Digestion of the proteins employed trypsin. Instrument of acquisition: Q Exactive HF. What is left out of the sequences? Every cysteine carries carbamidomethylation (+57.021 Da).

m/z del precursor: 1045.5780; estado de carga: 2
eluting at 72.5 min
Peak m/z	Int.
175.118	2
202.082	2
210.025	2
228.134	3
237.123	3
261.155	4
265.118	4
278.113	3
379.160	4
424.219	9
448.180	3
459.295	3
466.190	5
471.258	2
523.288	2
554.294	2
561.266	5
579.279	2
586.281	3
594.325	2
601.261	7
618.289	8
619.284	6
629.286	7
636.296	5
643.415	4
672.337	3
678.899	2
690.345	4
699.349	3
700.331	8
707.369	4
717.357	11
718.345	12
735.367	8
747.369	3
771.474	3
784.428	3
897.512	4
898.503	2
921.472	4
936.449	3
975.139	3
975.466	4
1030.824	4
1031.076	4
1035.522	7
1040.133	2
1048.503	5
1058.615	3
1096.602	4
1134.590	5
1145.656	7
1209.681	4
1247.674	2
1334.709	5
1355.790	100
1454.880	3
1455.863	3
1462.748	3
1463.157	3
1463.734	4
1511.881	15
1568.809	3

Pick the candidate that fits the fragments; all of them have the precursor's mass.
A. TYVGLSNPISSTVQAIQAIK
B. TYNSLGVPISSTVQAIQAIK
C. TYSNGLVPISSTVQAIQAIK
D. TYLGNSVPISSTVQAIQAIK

B = TYNSLGVPISSTVQAIQAIK.

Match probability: 99%
Peak assignments:
mz,ion
202.082,internal-NS
228.134,internal-VQ
237.123,a2
265.118,b2
278.113,internal-YN
379.160,b3
448.180,b4-H2O
459.295,y4
466.190,b4
561.266,b5-H2O
579.279,b5
618.289,b6-H2O
636.296,b6
643.415,y6
707.369,a7
717.357,b7-H2O
718.345,b7-NH3
735.367,b7
771.474,y7
1058.615,y10
1145.656,y11
1355.790,y13
1454.880,y14
1511.881,y15